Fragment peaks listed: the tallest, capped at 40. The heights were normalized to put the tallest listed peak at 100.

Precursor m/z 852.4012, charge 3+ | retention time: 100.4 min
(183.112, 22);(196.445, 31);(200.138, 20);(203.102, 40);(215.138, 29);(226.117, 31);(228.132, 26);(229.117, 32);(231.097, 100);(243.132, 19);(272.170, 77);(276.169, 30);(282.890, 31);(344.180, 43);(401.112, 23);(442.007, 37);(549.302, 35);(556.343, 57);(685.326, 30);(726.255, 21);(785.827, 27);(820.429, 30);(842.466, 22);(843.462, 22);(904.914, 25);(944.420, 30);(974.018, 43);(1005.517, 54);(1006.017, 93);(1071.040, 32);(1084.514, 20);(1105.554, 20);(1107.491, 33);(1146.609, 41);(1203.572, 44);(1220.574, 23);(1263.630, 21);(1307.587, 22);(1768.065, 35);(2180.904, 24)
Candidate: FKIENDPQEFSLYC(cam)VHQSGEK
Confidence in the match: 0.90
Modified residues: carbamidomethylation on C14
Chemical formula: C113H167N29O37S
From protein: Ras association domain family member 6 (rassf6, A0A671VXJ3)
Location: 231-251
Protein's organism: Sparus aurata
Precursor neutral mass: 2554.182 Da
Order taken from the database: F1-K2, I3-D6, P7-F10, C14-V15, H16-K21
Interpreted peaks: y9 at 1107.491; y8 at 944.420; b2 at 276.169; y6 at 685.326; y15^2 at 904.914; y10 at 1220.574; y11 at 1307.587

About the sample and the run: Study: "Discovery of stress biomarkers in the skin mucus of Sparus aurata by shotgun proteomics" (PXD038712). The sample comes from Sparus aurata. Sample conditions: material: skin mucus; treatment: hypoxia. Digestion: trypsin. Data were collected on Q Exactive.